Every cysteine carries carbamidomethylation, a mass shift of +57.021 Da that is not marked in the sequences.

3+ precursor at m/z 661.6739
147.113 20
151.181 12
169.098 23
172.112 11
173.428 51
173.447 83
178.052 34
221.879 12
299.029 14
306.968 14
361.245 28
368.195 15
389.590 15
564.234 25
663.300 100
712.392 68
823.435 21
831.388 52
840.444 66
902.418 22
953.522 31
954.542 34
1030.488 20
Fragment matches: y1 (147.11), y3 (361.25), y6 (712.39), y7 (840.44), y8 (953.52), b5 (564.23), b6 (663.30), b8 (831.39), b9 (902.42), b10 (1030.49), y7-NH3 (823.44), PA internal (169.10), PAAQ internal (368.20)
Proposed sequence: KCGSMVPAAQLQSTYTLK
ID confidence: very high, 99%
Modifications: only the fixed ones
Explained intensity: 64%
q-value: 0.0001
From protein: Tudor domain-containing protein 6 (Tdrd6, F2Z429)
Protein positions: 2010-2027
Taxon: Mus musculus
Residues the ladder does not order: K1-M5, P7-A8, S13-Y15, T16-L17

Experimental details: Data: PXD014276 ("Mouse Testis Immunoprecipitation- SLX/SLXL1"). Organism of origin: Mus musculus. Recorded for this sample: material: testis lysate; treatment: SLX/SLXL1 antibody immunoprecipitation. Protein cleavage by trypsin. Fragmentation type: HCD.